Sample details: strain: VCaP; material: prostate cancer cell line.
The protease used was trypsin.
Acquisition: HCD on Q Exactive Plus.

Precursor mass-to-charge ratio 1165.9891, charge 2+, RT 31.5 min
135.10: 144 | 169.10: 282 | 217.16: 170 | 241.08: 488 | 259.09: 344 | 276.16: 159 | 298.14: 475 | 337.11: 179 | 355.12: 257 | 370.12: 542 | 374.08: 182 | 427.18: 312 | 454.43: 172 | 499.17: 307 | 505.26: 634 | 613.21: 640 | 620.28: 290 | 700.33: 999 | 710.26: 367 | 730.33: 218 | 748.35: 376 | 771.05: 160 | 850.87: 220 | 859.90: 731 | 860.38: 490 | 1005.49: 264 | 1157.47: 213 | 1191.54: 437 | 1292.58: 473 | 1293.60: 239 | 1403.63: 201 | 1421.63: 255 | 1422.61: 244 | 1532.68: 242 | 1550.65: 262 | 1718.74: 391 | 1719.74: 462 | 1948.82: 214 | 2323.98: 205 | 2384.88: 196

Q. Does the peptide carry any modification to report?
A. Yep: cyclisation to pyroglutamate on the N-terminus.

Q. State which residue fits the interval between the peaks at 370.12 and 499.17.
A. The spacing comes out at 129.05. That corresponds to glutamate (E), residue mass 129.04.

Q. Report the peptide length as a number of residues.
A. 20 amino acid residues.

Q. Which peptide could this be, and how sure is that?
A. [Gln->pyro-Glu]-QEEENPAEETGEEKQDTQEK (0.99)

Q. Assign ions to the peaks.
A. {"y2": 276.16, "y4": 505.26, "y5": 620.28, "y6": 748.35, "y8": 1005.49, "y10": 1191.54, "y11": 1292.58, "y12": 1421.63, "y15++": 859.90, "b2": 241.08, "b3": 370.12, "b4": 499.17, "b5": 613.21, "b6": 710.26, "y6-H2O": 730.33, "y12-H2O": 1403.63, "y13-H2O": 1532.68, "y15-H2O++": 850.87, "parent-NH3++": 1157.47, "internal PA": 169.10, "internal EE": 259.09, "internal PAE": 298.14, "internal PAEE": 427.18}